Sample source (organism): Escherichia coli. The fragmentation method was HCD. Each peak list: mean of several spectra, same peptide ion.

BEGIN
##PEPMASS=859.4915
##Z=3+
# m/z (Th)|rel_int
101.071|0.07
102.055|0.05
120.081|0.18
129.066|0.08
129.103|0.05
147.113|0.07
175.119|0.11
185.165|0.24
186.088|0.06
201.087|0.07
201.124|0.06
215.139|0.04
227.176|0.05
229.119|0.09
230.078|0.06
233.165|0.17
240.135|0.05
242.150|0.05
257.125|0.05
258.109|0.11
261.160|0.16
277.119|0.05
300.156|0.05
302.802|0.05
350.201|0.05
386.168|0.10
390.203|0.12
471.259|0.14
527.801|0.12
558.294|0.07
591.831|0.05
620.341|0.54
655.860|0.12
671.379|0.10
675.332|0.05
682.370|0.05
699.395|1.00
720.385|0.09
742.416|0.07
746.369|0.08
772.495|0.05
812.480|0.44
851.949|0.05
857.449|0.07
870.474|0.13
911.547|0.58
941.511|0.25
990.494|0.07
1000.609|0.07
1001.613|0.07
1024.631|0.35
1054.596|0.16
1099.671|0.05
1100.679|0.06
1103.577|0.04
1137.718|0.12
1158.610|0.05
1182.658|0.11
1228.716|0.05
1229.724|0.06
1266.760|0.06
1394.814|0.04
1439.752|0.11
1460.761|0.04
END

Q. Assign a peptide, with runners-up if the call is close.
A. FPELALAQALQGAEILVLPAAWVR
Confidence in the match: 0.98

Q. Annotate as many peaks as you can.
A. y1 at 175.119, y6 at 699.395, y6++ at 350.201, y7 at 812.480, y8 at 911.547, y9 at 1024.631, y10 at 1137.718, y11 at 1266.760, y13 at 1394.814, b5 at 558.294, b6 at 671.379, b7 at 742.416, b8 at 870.474, b9 at 941.511, b10 at 1054.596, b11 at 1182.658, b14 at 1439.752, y6-NH3 at 682.370, int. GA at 129.066, int. QG at 186.088, int. AE at 201.087, int. IL at 227.176, int. PAA at 240.135, int. LQ at 242.150, int. QGA at 257.125, int. GAE at 258.109, int. QGAE at 386.168, imm. Q at 101.071, imm. E at 102.055, imm. F at 120.081

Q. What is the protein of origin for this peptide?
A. Putative protein YbeM (ybeM, P0DP64), residues 77 to 100.